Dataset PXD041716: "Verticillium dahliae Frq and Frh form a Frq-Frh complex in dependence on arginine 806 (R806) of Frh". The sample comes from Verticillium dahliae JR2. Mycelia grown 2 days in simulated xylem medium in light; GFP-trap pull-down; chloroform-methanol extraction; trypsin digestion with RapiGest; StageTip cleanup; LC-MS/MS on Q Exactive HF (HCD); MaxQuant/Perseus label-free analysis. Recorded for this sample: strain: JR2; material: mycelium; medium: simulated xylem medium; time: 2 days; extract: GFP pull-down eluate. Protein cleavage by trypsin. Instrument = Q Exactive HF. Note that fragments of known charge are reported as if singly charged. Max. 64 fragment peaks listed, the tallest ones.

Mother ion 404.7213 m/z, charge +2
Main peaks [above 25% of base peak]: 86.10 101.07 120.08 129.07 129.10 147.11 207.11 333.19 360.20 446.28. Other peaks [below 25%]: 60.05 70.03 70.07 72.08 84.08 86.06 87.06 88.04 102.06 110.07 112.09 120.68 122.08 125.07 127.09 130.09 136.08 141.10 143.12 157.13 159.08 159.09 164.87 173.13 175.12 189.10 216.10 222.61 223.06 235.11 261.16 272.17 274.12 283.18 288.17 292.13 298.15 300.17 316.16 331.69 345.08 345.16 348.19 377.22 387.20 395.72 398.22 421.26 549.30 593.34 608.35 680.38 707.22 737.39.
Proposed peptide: AGSFIWK
ID confidence: 0.99
Could also be: n/a
PTMs: none | Theoretical neutral mass: 807.4279 Da | Matched intensity: 76% | Backbone bonds with an ion: 6 of 6 | Measured neutral mass: 807.428 Da
Annotation:
  60.05 immonium S
  84.08 immonium K-NH3
  86.10 immonium L/I
  101.07 a2
  120.08 immonium F
  129.07 b2
  129.10 y1-H2O
  130.09 y1-NH3
  147.11 y1
  159.09 immonium W
  207.11 internal SF-CO
  216.10 b3
  235.11 internal SF
  261.16 internal FI
  272.17 internal IW-CO
  274.12 internal GSF-H2O
  292.13 internal GSF
  300.17 internal IW
  316.16 y2-NH3
  331.69 y5-H2O(2+)
  333.19 y2
  345.16 b4-H2O
  348.19 internal SFI
  360.20 y6-H2O(2+)
  395.72 precursor-H2O(2+)
  446.28 y3
  593.34 y4
  680.38 y5
  737.39 y6